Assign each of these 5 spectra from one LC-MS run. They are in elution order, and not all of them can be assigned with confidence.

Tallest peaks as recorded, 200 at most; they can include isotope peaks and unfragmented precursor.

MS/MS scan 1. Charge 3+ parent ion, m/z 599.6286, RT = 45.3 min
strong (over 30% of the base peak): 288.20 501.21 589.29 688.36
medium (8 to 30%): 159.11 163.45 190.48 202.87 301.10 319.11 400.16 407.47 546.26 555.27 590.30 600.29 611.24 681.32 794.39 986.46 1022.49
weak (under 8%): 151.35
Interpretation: IQAHAC[Carbamidomethyl]IGGNSVGEDIR (confidence 90%)
Theoretical neutral mass: 1795.8635 Da | Bond coverage: 6 of 16 | Specificity: one end was not made by the enzyme | Stretches of unproven order: I1-C6, G8-N10, G13-D15, I16-R17
Fragment ions:
  288.20 y2+
  546.26 b11-H2O++
  555.27 b11++
  589.29 y5+
  590.30 y5+ iso1
  681.32 b6+
  688.36 y6+
  794.39 b7+
  986.46 y10-NH3+
  1022.49 b10+

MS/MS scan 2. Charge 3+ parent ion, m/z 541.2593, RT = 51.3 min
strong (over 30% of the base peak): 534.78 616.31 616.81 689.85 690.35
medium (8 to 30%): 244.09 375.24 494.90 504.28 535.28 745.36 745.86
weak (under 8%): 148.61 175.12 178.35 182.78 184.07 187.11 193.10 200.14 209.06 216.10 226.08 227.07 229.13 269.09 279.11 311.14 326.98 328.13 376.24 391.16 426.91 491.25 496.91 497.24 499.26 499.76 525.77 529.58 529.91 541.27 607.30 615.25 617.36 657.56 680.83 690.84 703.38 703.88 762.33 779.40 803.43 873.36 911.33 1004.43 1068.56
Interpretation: DQFYAHGE[Carbamidomethyl]IESIR (confidence 40%); DQFYAH[Carbamidomethyl]GEIESIR (confidence 35%); another sequence or form (confidence 25%)
Fragment ions for the first candidate:
  175.12 y1+
  216.10 a2+
  226.08 b2-H2O+
  227.07 b2-NH3+
  244.09 b2+
  311.14 int(FY)
  375.24 y3+
  391.16 b3+
  499.26 y8++
  504.28 y4+
  525.77 y9-H2O++
  534.78 y9++
  535.28 y9++ iso1
  607.30 y10-H2O++
  616.31 y10++
  616.81 y10++ iso1
  617.36 y5+
  680.83 y11-H2O++
  689.85 y11++
  690.35 y11++ iso1
  690.84 y11++ iso2
  745.36 y12-NH3++
  745.86 y12-NH3++ iso1
  762.33 b6+
  803.43 y6+
  1068.56 y9+

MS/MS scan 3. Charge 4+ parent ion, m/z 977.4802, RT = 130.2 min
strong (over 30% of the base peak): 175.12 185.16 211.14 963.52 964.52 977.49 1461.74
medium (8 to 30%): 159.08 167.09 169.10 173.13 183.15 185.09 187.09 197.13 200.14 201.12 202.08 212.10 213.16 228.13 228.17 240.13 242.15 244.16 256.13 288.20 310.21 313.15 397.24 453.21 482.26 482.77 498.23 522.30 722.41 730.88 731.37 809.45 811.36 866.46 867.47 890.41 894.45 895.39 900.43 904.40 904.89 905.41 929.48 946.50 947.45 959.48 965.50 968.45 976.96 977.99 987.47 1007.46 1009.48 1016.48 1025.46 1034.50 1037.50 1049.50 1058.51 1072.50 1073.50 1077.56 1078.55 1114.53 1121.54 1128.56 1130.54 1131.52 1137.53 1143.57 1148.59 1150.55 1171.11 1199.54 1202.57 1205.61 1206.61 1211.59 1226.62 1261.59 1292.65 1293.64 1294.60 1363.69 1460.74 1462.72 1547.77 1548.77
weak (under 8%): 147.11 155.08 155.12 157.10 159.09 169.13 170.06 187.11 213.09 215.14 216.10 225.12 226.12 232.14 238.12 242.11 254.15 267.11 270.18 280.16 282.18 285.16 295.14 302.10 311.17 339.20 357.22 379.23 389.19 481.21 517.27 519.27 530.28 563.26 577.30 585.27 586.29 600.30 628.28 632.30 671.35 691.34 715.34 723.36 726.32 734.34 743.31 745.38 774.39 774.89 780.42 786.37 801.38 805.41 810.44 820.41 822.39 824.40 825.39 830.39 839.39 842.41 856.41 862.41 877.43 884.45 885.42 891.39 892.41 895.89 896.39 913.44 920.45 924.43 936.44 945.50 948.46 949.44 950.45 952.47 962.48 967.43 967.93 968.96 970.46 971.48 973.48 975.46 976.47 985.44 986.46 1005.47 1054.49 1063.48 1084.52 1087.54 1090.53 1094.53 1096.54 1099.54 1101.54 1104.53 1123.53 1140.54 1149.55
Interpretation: VIGEDAYSTEHETSSNSLQPLVSPASGANPGSSLSFLR via the M+2 peak (confidence 85%); another sequence or form (confidence 15%)
Theoretical neutral mass: 3903.8763 Da | Bond coverage: 19 of 37 | Stretches of unproven order: V1-I2, E4-T9, E10-S17, L18-P20, L21-V22, S33-L34, S35-F36
Fragment ions:
  175.12 y1+
  185.16 a2+
  213.16 b2+
  216.10 int(ASG)
  238.12 int(SPA-H2O)
  242.11 int(PGS)
  256.13 int(SPA)
  270.18 b3+
  288.20 y2+
  302.10 int(GED)
  310.21 int(PLV)
  313.15 int(PASG)
  339.20 int(LQP)
  397.24 int(PLVS)
  482.26 y9++
  482.77 y9++ iso1
  498.23 int(PASGAN)
  522.30 y4+
  530.28 y10-H2O++
  722.41 y6+
  730.88 y15++
  774.39 y16++
  774.89 y16++ iso1
  809.45 y7+
  866.46 y8+
  867.47 y8+ iso1
  895.39 b17-H2O++
  895.89 b17-H2O++ iso1
  896.39 b17-H2O++ iso2
  904.40 b17++
  936.44 b9+
  945.50 y9-H2O+
  946.50 y9-NH3+
  963.52 y9+
  964.52 y9+ iso1
  1073.50 b20++
  1077.56 y10+
  1148.59 y11+
  1205.61 y12+
  1206.61 y12+ iso1
  1292.65 y13+
  1363.69 y14+
  1460.74 y15+
  1461.74 y15+ iso1
  1547.77 y16+
  1548.77 y16+ iso1

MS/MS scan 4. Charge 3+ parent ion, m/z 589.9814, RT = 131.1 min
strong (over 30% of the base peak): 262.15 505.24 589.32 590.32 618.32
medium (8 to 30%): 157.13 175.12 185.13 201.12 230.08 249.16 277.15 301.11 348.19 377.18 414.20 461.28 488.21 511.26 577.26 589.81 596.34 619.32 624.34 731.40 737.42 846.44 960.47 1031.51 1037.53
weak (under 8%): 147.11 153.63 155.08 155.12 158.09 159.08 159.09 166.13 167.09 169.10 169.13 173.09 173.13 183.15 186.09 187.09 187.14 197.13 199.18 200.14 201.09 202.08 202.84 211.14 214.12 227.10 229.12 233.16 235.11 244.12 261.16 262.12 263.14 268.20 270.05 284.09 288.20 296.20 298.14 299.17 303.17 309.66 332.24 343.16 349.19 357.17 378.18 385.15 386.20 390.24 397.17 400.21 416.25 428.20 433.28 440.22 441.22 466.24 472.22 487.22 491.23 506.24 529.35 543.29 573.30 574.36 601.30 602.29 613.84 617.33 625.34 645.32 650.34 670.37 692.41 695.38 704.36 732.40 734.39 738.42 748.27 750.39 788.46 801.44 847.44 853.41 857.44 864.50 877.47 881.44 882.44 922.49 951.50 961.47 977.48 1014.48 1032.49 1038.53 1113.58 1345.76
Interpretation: LAYLYLANDILQN[Deamidated]SR (confidence 99%)
Theoretical neutral mass: 1766.9203 Da | Bond coverage: 13 of 14 | Stretches of unproven order: L1-A2
Fragment ions:
  157.13 a2+
  158.09 y1-NH3+
  175.12 y1+
  185.13 b2+
  186.09 int(AN)
  201.12 int(DI-CO)
  202.08 int(ND-CO)
  229.12 int(DI)
  230.08 int(ND)
  235.11 int(AY)
  244.12 y4-H2O++
  249.16 int(YL-CO)
  262.15 y2+
  277.15 int(YL)
  299.17 int(LAN)
  301.11 int(AND)
  309.66 y5++
  343.16 int(NDI)
  348.19 b3+
  349.19 b3+ iso1
  377.18 y3+
  378.18 y3+ iso1
  390.24 int(LYL)
  414.20 int(LAND)
  433.28 a4+
  440.22 int(YLY)
  461.28 b4+
  472.22 y8-NH3++
  488.21 y4-NH3+
  505.24 y4+
  506.24 y4+ iso1
  511.26 int(AYLY)
  596.34 a5+
  601.30 y5-NH3+
  618.32 y5+
  619.32 y5+ iso1
  624.34 b5+
  625.34 b5+ iso1
  731.40 y6+
  732.40 y6+ iso1
  737.42 b6+
  846.44 y7+
  847.44 y7+ iso1
  960.47 y8+
  961.47 y8+ iso1
  1014.48 y9-NH3+
  1031.51 y9+
  1037.53 b9+
  1038.53 b9+ iso1

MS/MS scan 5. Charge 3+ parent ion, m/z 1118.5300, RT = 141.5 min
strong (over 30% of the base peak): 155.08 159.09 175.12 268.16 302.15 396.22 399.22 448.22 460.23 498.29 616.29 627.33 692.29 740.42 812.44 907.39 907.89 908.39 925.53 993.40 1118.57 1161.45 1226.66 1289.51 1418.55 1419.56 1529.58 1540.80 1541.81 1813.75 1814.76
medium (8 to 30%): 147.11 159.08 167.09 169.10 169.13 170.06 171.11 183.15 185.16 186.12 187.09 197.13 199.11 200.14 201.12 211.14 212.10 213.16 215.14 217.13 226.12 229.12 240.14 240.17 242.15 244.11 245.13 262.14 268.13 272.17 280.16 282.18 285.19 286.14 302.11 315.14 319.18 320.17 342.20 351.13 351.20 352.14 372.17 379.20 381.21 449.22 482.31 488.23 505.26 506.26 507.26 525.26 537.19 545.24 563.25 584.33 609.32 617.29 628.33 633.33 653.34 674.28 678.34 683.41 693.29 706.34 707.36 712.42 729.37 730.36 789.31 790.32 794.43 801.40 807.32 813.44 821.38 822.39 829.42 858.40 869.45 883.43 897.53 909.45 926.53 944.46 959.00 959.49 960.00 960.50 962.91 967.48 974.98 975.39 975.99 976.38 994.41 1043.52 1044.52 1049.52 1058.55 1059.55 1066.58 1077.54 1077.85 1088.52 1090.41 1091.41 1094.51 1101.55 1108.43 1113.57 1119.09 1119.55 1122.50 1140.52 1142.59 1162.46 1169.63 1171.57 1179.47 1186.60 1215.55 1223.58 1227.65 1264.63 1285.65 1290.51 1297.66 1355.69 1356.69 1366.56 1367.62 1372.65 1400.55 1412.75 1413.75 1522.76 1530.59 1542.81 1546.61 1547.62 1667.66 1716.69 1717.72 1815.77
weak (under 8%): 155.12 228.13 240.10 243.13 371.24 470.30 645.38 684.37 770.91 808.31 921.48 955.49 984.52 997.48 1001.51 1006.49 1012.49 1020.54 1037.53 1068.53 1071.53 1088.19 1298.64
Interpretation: no peptide assigned

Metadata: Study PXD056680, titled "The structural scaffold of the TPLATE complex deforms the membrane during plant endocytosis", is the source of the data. Origin (species): Arabidopsis thaliana. The study determines the structure and flexibility of the plant TPLATE endocytic complex by integrative structural approaches including crosslinking mass spectrometry. The sample was digested using trypsin.